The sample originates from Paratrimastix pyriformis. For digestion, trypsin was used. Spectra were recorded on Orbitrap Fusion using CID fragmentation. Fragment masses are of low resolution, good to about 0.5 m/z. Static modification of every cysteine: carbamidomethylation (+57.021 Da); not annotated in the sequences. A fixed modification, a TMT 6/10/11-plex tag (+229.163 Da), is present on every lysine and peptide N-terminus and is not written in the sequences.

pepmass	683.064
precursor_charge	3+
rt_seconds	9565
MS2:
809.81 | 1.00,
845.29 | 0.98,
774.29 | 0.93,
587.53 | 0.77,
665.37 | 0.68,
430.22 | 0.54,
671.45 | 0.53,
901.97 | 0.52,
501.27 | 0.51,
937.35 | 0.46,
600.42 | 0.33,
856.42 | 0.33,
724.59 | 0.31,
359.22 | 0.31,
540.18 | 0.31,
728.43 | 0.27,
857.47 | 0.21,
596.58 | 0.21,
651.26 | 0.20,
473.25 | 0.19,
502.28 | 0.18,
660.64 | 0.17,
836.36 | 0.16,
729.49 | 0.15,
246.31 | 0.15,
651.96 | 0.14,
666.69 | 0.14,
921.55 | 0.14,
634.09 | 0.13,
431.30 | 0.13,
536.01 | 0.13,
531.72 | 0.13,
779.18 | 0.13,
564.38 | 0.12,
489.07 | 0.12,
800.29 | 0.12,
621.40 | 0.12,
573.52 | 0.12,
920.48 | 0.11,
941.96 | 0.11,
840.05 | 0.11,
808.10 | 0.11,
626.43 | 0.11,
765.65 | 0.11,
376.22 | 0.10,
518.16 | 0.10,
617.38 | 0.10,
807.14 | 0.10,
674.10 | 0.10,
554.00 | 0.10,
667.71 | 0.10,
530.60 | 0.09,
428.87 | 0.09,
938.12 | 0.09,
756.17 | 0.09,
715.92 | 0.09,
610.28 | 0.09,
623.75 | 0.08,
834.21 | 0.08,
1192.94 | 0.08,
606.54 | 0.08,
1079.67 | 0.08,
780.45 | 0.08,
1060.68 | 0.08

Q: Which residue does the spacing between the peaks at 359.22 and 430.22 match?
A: Gap 71.00: alanine (A), residue mass 71.04.

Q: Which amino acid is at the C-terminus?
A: Arginine (R)

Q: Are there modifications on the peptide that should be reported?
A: No modification to report.

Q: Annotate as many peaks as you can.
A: 359.22 (y3 +LAR), 430.22 (y4 +A), 501.27 (y5 +A), 600.42 (y6 +V), 728.43 (y7 +Q), 856.42 (y8 +Q), 428.87 (y8(2+)), 536.01 (y10(2+) +TL), 564.38 (y11(2+) +G), 920.48 (b6), 540.18 (b8(2+) +GT), 596.58 (b9(2+) +L), 660.64 (b10(2+) +Q), 724.59 (b11(2+) +Q), 774.29 (b12(2+) +V), 809.81 (b13(2+) +A), 845.29 (b14(2+) +A), 901.97 (b15(2+) +L), 937.35 (b16(2+) +A), 1060.68 (b8-H2O), 587.53 (b9-H2O(2+)), 431.30 (y4 isotope), 502.28 (y5 isotope), 729.49 (y7 isotope), 857.47 (y8 isotope)

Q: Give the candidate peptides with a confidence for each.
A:
#1 LVDYSLGTLQQVAALAR 0.99